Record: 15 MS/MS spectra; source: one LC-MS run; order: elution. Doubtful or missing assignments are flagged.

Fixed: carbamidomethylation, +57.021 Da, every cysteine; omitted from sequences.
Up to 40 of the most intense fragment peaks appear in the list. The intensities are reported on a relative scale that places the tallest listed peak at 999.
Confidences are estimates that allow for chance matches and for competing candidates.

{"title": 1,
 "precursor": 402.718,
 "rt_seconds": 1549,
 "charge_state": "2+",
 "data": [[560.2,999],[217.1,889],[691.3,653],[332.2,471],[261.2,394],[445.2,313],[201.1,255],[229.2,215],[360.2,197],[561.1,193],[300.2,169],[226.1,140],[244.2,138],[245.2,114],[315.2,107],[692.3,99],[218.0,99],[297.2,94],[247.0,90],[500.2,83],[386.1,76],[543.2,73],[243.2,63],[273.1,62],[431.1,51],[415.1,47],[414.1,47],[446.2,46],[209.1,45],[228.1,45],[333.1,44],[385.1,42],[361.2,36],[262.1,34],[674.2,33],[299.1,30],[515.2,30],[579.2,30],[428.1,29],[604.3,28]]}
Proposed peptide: LMDIANK
Probability correct: 0.99
Could also be: none close
Bonds covered: 4 of 6
Ion assignments:
217.1	a2
243.2	y2-H2O
244.2	y2-NH3
261.2	y2
315.2	y3-NH3
332.2	y3 or a3
360.2	b3
361.2	b3+i
445.2	y4
446.2	y4+i
543.2	y5-NH3
560.2	y5
561.1	y5+i
691.3	y6
692.3	y6+i

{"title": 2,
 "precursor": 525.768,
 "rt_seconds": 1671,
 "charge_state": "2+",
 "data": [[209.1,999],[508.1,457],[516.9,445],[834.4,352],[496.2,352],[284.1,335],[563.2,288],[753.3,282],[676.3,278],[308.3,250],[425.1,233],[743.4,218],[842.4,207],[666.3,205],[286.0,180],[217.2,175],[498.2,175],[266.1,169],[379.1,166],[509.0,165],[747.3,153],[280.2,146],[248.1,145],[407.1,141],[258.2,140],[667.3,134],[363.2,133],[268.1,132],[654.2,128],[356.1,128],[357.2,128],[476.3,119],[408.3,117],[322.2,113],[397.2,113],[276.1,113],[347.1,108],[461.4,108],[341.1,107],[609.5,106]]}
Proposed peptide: DTSALSLSEK
Probability correct: 0.99
Could also be: none close
Bonds covered: 6 of 9
Ion assignments:
217.2	b2
276.1	y2 or a3
286.0	b3-H2O
347.1	a4
363.2	y3
476.3	y4
516.9	prec-H2O^2
563.2	y5
676.3	y6
747.3	y7
834.4	y8

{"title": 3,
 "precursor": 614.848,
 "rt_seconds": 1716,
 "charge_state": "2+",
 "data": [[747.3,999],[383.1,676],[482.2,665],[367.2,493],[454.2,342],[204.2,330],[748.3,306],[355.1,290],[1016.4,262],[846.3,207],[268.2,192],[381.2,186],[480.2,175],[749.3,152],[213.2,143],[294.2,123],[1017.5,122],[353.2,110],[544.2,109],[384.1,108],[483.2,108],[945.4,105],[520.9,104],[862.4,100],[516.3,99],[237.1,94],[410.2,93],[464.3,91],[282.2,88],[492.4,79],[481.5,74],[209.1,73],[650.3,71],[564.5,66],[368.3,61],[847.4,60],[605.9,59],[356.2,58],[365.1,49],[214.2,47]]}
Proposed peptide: VIAGGGDTQLAVK
Probability correct: 0.60
Could also be: none close
Ion assignments:
213.2	b2
464.3	y10-H2O^2
605.9	prec-H2O^2
945.4	y10
1016.4	y11
1017.5	y11+i

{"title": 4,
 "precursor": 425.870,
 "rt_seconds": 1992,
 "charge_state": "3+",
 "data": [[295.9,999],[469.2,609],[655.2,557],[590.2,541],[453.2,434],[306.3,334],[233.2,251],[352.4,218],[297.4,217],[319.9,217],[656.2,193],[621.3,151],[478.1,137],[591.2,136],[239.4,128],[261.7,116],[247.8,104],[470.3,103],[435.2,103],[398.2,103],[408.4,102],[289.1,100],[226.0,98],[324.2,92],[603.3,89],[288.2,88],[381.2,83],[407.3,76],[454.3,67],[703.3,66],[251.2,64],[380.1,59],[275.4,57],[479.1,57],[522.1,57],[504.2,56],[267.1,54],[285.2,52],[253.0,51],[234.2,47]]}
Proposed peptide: ADHTPVWYMR
Probability correct: 0.99
Could also be: none close
Bonds covered: 5 of 9
Ion assignments:
261.7	b5^2
288.2	y2-H2O
289.1	y2-NH3
306.3	y2
324.2	b3
407.3	b4-H2O
469.2	y3
470.3	y3+i
504.2	b5-H2O
522.1	b5
603.3	y9^2 or b6-H2O
621.3	b6
655.2	y4
656.2	y4+i

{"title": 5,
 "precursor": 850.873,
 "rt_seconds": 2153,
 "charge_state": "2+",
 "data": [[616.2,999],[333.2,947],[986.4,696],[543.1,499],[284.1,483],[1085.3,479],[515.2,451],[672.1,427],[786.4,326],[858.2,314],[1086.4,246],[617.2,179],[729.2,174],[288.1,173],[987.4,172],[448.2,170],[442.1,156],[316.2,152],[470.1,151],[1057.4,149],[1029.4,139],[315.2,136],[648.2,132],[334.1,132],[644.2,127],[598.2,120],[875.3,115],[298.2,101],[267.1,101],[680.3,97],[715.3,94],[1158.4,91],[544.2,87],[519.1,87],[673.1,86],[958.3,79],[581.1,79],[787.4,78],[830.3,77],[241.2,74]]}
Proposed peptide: (pyro)-QYMHEGEQVPADWK
Probability correct: 0.99
Could also be: none close
Bonds covered: 10 of 13
Ion assignments:
315.2	y2-H2O
316.2	y2-NH3
333.2	y2
448.2	y3
515.2	y9^2 or a4
519.1	y4
543.1	b4
544.2	b4+i
598.2	y5-H2O
616.2	y5
617.2	y5+i
644.2	a5
648.2	y11^2
672.1	b5
673.1	b5+i
715.3	y6
729.2	b6
830.3	a7
858.2	b7
958.3	a8
986.4	b8
987.4	b8+i
1029.4	y9
1057.4	a9
1085.3	b9
1086.4	b9+i
1158.4	y10

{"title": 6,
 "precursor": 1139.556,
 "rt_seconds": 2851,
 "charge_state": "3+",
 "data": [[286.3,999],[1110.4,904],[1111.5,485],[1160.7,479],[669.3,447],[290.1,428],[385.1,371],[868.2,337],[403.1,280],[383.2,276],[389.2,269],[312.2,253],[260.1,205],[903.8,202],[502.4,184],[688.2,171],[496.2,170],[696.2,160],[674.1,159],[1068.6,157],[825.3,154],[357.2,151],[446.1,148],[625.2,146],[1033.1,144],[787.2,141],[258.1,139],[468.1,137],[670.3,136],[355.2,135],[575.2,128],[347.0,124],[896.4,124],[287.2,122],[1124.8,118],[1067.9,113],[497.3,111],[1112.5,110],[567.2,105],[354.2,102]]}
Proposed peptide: GEVVCELPVDALAEEAPVYHKPSQEPAYYR
Probability correct: 0.90
Could also be: none close
Bonds covered: 9 of 29
Ion assignments:
258.1	a3
385.1	b4
669.3	y5
670.3	y5+i
674.1	b6
688.2	y11^2
787.2	b7
903.8	y15^2
1067.9	y18^2
1110.4	y9
1111.5	y9+i
1124.8	y19^2

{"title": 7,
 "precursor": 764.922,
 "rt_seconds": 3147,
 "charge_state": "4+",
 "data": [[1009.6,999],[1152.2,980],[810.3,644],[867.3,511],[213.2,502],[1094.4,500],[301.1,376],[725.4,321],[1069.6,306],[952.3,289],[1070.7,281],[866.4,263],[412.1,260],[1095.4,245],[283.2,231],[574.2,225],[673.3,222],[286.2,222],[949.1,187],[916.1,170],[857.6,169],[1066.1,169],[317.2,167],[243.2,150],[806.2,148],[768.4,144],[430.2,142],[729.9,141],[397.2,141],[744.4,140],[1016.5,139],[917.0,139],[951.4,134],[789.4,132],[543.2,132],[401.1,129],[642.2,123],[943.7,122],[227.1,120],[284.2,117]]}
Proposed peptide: VIEDGQLDGIDAVIGLHNKPDIAVGTVGLK
Probability correct: 0.99
Could also be: none close
Bonds covered: 16 of 29
Ion assignments:
213.2	b2
317.2	y3
574.2	y6
642.2	b6
673.3	y7 or y20^3
725.4	y14^2
729.9	y22^3
744.4	y8
768.4	y23^3
810.3	y16^2
857.6	y9
866.4	y17^2
916.1	y18^2
949.1	y28^3
951.4	y19^2
1009.6	y20^2
1066.1	y21^2
1069.6	y11
1094.4	y22^2

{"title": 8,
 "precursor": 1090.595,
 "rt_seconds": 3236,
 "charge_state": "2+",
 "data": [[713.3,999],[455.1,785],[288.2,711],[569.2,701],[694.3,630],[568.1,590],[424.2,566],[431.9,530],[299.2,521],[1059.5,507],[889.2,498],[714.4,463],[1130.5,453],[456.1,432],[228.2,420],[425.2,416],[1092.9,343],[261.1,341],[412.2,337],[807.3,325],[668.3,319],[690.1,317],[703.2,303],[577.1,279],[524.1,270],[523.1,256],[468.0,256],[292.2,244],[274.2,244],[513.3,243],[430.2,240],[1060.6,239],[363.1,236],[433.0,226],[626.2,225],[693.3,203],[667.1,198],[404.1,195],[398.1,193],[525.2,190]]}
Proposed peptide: NIALVSDAGLPTISDPGAEIVK
Probability correct: 0.60
Could also be: none close
Ion assignments:
228.2	b2 or y2-H2O
299.2	b3
412.2	b4
713.3	y7 or b7

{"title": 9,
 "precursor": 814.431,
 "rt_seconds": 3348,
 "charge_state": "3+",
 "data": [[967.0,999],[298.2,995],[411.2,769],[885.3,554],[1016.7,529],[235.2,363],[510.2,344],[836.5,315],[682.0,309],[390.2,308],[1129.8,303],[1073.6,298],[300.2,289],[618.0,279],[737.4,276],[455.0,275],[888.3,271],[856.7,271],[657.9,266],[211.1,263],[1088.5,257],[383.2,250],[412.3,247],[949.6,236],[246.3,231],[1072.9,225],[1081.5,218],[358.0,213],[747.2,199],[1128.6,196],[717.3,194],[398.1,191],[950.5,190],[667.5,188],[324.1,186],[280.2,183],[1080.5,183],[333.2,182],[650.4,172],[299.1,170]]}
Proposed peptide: SPILVYGHMEPHMIVSFLGSVK
Probability correct: 0.99
Could also be: none close
Bonds covered: 14 of 21
Ion assignments:
246.3	y2
280.2	b3-H2O
298.2	b3
333.2	y3
383.2	a4
390.2	y4
411.2	b4
412.3	b4+i
510.2	b5
650.4	y6
657.9	y12^2
737.4	y7
747.2	b13^2 or y20-H2O^3
836.5	y8
856.7	y15^2
885.3	y16^2
949.6	y9
967.0	y17^2
1072.9	y19^2
1080.5	y10

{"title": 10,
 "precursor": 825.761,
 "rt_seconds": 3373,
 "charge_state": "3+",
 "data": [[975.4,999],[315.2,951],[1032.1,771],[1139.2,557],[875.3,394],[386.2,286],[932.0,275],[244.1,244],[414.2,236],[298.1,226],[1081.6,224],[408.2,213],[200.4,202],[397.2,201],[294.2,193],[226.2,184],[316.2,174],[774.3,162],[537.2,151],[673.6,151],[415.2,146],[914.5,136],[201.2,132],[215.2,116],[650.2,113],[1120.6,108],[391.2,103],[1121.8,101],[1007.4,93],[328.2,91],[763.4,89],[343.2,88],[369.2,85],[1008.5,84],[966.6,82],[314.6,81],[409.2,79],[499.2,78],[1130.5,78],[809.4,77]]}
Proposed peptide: AQDVISLSDSNPKLDELLENFK
Probability correct: 0.99
Could also be: none close
Bonds covered: 14 of 21
Ion assignments:
294.2	y2
298.1	b3-NH3
315.2	b3
386.2	a4
391.2	y3-NH3
397.2	b4-NH3
408.2	y3
409.2	y3+i
414.2	b4
499.2	a5
537.2	y4
650.2	y5
673.6	y11^2
763.4	y6
774.3	y13^2
875.3	y15^2
932.0	y16^2
975.4	y17^2
1007.4	y8
1120.6	y9
1130.5	b11

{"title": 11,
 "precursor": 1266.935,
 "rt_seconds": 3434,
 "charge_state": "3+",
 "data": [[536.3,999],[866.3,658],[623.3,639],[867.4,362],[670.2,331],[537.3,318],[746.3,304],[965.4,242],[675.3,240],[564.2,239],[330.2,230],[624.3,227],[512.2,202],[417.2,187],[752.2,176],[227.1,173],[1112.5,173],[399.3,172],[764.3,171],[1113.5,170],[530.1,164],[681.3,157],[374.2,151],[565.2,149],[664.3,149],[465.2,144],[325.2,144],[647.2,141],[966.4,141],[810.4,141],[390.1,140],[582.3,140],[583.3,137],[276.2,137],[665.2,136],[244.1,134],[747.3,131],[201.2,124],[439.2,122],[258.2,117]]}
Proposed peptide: TVSELYAPINGTVVEVNEDLDDSPEFVNESPYEK
Probability correct: 0.90
Could also be: none close
Bonds covered: 13 of 33
Ion assignments:
201.2	b2
258.2	y2-H2O
276.2	y2
399.3	b4-H2O
417.2	b4
439.2	y3
512.2	b5-H2O
530.1	b5
536.3	y4
537.3	y4+i
623.3	y5
624.3	y5+i
670.2	y11^2
675.3	b6-H2O
746.3	b7-H2O
747.3	b7-H2O+i
752.2	y6
764.3	b7
866.3	y7
867.4	y7+i
965.4	y8
966.4	y8+i
1112.5	y9

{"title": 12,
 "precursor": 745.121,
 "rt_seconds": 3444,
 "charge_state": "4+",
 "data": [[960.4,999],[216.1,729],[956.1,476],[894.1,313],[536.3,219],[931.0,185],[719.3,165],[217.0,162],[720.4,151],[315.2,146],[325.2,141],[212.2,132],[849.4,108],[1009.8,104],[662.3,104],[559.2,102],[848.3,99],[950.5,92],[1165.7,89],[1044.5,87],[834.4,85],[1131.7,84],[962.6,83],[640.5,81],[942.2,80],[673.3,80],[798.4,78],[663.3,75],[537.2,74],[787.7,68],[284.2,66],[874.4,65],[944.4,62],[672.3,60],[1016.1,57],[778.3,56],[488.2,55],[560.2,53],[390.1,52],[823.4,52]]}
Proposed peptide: KRGEFMNEAVPAGEGAMAAILGMDAEALK
Probability correct: 0.90
Could also be: none close
Bonds covered: 4 of 28
Ion assignments:
325.2	b3-NH3
823.4	b16^2
834.4	y8
950.5	b19-H2O^2 or y28^3
1016.1	b20^2
1131.7	y11

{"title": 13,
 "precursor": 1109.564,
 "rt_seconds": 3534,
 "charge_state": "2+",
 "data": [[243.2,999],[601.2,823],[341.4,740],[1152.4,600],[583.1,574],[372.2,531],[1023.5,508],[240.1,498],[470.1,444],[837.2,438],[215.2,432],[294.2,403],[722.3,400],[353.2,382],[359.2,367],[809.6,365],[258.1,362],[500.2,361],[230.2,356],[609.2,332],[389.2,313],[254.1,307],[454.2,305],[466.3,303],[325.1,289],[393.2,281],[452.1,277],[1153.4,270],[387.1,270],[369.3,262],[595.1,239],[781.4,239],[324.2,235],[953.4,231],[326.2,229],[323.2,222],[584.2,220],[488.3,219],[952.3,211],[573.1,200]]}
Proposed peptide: IEEQTPVGVLEADDLSEVFK
Probability correct: 0.99
Could also be: none close
Bonds covered: 13 of 19
Ion assignments:
215.2	a2
243.2	b2
294.2	y2
372.2	b3
393.2	y3
500.2	b4
573.1	a5
583.1	b5-H2O
601.2	b5
609.2	y5
722.3	y6
809.6	y15^2
837.2	y7
952.3	y8
953.4	b9
1023.5	y9
1152.4	y10
1153.4	y10+i

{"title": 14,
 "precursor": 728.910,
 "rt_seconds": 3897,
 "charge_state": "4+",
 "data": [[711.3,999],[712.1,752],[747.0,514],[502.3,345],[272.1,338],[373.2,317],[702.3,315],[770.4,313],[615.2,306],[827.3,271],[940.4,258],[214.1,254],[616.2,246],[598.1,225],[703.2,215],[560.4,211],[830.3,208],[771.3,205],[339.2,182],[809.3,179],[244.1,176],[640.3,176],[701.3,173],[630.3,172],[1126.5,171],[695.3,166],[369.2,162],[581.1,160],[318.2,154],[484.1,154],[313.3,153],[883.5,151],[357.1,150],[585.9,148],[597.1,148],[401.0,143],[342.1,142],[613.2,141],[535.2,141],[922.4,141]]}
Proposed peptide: EEAERLVIYGFLAPVVNELPIEGVKK
Probability correct: 0.90
Could also be: none close
Bonds covered: 9 of 25
Ion assignments:
357.1	y3-NH3
581.1	b10^2
597.1	b5-H2O
613.2	y11^2
615.2	b5
747.0	y14^2
770.4	y7
809.3	b7-H2O
827.3	b7
883.5	y8
922.4	b8-H2O
940.4	b8
1126.5	y10

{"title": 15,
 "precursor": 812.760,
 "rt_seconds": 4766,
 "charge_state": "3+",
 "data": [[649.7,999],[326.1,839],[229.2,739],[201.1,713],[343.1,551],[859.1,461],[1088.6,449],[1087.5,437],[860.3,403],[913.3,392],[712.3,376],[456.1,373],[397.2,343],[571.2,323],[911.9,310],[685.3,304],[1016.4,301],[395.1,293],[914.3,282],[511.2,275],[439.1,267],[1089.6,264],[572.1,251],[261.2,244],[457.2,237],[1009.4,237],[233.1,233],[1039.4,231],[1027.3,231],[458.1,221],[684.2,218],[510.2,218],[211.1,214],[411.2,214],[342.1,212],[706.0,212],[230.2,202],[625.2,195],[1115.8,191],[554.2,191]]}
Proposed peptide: DILNDINDILPLDLFSTETFK
Probability correct: 0.99
Could also be: none close
Bonds covered: 11 of 20
Ion assignments:
201.1	a2
211.1	b2-H2O
342.1	b3
395.1	y3
439.1	b4-NH3
456.1	b4
554.2	b5-NH3
571.2	b5
625.2	y5
649.7	y11^2
684.2	b6
706.0	y12^2
712.3	y6
913.3	b8
914.3	b8+i
1009.4	b9-NH3
1039.4	y18-NH3^2 or y18-H2O^2
1087.5	y9

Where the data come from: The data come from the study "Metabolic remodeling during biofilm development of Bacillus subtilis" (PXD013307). The sample is from Bacillus subtilis subsp. subtilis NCIB 3610 = ATCC 6051 = DSM 10. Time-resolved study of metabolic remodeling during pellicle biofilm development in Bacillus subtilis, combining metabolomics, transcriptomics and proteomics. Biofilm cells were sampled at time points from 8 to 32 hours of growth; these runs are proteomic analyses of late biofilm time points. Protease: trypsin. The method of fragmentation was HCD. Low-resolution MS/MS; allow 0.5 m/z on fragment masses.